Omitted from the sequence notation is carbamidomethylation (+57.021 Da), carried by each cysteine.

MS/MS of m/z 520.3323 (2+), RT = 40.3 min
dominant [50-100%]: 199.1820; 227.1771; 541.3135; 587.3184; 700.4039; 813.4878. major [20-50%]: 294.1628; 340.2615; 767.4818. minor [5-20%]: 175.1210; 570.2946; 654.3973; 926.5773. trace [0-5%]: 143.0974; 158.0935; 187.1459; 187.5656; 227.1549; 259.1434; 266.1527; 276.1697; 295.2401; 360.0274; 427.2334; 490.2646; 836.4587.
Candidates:
#1 ILILPN(+0.98)VTR [0.99]
Mods: deamidation on N6
Precursor mass error: +6.1 ppm
Backbone bonds with an ion: 7 of 8
Protein: Pregnancy-specific beta-1-glycoprotein 4 (PSG4, Q00888)
Location: 294-302
Protein's organism: Homo sapiens
Interpreted peaks: 227.1771 = b2; 813.4878 = y7; 199.1820 = a2; 587.3184 = y5; 700.4039 = y6; 340.2615 = b3; 294.1628 = y5++; 175.1210 = y1; 926.5773 = y8; 570.2946 = y5-NH3; 490.2646 = y4; 158.0935 = y1-NH3; 259.1434 = y2-NH3; 276.1697 = y2

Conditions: Sample organism: Homo sapiens. The protease used was trypsin. Peptides were fragmented with HCD.